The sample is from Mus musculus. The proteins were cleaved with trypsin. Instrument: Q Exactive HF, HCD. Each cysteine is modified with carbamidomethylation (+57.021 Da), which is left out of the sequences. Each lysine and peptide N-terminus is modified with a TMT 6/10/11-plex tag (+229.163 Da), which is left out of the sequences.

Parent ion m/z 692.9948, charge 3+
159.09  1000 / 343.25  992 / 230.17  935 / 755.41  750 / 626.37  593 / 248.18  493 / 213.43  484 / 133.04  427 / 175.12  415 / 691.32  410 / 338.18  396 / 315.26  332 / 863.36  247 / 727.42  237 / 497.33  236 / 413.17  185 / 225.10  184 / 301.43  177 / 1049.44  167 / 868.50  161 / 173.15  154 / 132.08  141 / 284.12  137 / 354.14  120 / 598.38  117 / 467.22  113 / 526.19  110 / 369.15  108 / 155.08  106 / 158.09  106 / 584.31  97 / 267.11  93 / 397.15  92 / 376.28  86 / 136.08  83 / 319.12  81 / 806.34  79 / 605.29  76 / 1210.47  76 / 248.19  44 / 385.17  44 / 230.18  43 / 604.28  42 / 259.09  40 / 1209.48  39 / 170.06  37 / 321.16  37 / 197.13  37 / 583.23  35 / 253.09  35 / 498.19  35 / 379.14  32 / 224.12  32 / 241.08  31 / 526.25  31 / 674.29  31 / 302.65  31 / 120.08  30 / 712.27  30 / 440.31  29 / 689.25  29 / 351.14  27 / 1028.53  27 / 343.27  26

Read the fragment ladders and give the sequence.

Since the precursor at m/z 692.9948 has charge 3+, its neutral mass is 2075.963 Da.

y series read C-terminus first; origin at water plus a proton (19.018):
y1 175.12: +156.10 = R
y2 338.18: +163.06 = Y
y3 467.22: +129.04 = E
y4 604.28: +137.06 = H
y5 691.32: +87.04 = S
y6 806.34: +115.02 = D
y7 863.36: +57.02 = G
y8 1049.44: +186.08 = W
y9 1209.48: +160.04 = C(+57.02)
From the end of the y ladder to the whole peptide (MH+): 867.49 = residues not identified by this step

From a start of one proton (1.007), the b ions read from the N-terminal end:
b1 343.25: +342.24 = L/I with the terminal +229.16
b2 440.31: +97.06 = P
b3 497.33: +57.02 = G
b4 626.37: +129.04 = E
b5 755.41: +129.04 = E
b6 868.50: +113.09 = L/I
b7 1028.53: +160.03 = C(+57.02)

LPGEELCWGDSHEYR matches; calculated mass 2075.957 Da. Telling L from I takes more than these masses.

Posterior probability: 99%
Peak annotations:
- y1, 175.12
- y2, 338.18
- y3, 467.22
- y4, 604.28
- y4 2+, 302.65
- y5, 691.32
- y6, 806.34
- y7, 863.36
- y8, 1049.44
- y9, 1209.48
- b1, 343.25
- b2, 440.31
- b3, 497.33
- b4, 626.37
- b5, 755.41
- b6, 868.50
- b7, 1028.53
- y1-NH3, 158.09
- y2-NH3, 321.16
- y5-NH3, 674.29
- a1, 315.26
- a4, 598.38
- a5, 727.42
- internal PG, 155.08
- internal SH, 225.10
- internal EE-H2O, 241.08
- internal EE, 259.09
- internal HE, 267.11
- internal PGE, 284.12
- internal SHE, 354.14
- internal GDSH, 397.15
- internal PGEE, 413.17
- internal PGEEL, 526.25
- imm. C(cam), 133.04
- imm. Y, 136.08
- imm. W, 159.09
- intact tag, 230.17